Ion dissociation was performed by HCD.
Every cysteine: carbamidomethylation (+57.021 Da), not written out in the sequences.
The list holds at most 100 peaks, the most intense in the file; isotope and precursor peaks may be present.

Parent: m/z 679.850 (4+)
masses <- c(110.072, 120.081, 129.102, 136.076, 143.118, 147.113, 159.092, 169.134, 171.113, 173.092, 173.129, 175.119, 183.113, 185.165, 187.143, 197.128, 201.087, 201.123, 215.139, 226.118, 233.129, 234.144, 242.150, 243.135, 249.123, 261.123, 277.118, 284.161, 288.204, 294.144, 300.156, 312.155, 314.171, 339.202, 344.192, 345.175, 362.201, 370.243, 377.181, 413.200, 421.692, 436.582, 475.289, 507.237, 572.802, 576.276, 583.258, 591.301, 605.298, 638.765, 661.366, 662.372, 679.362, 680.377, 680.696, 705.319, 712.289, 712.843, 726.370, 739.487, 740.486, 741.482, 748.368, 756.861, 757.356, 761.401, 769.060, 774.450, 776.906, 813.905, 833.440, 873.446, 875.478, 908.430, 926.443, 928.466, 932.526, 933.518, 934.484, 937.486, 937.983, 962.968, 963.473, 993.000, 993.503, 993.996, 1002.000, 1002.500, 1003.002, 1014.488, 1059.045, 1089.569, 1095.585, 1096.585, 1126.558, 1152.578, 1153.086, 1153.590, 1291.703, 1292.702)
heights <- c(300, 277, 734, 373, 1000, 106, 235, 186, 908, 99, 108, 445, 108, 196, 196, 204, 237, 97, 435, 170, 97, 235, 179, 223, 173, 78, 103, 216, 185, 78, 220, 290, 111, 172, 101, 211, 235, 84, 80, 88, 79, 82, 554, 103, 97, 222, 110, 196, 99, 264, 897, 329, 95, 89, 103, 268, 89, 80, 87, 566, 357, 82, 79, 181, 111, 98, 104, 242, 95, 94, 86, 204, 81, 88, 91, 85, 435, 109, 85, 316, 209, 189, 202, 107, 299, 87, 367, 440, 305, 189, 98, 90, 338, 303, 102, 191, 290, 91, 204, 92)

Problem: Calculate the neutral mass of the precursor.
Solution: The neutral mass is 2715.371 Da, from (m/z − 1.00728) × 4.

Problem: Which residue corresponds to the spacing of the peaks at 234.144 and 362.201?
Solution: That is a gap of 128.057, so it matches glutamine (Q) (residue mass 128.059).

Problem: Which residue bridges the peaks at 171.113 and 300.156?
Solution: Here the gap is 129.043, a match for glutamate (E) with its residue mass of 129.043.

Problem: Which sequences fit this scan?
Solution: VAELSTIESSHRDPVYGTIWLQSK, 99%

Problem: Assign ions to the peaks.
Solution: immonium H (110.072), y1-H2O (129.102), immonium Y (136.076), a2 (143.118), y1 (147.113), immonium W (159.092), internal PV-CO (169.134), b2 (171.113), y3-NH3^2 (173.092), internal LS-CO (173.129), internal LS-H2O (183.113), internal TI-CO (187.143), internal PV (197.128), internal AE (201.087), internal LS (201.123), internal TI (215.139), y2 (234.144), internal LQ (242.150), internal EL (243.135), b3 (300.156), internal DPV (312.155), internal AEL (314.171), y3-H2O (344.192), y3-NH3 (345.175), y3 (362.201), y4 (475.289), y5 (661.366), y5 M+1 (662.372), y6 (774.450), y16-H2O^2 (928.466), y8 (932.526), y16^2 (937.486), y16^2 M+1 (937.983), b18-H2O^2 (962.968), b18-H2O^2 M+1 (963.473), y17-H2O^2 (993.000), y17^2 (1002.000), y17^2 M+1 (1002.500), y17^2 M+2 (1003.002), y9 (1095.585), y9 M+1 (1096.585), y20^2 (1152.578), y20^2 M+1 (1153.086), y20^2 M+2 (1153.590), y11 (1291.703), y11 M+1 (1292.702)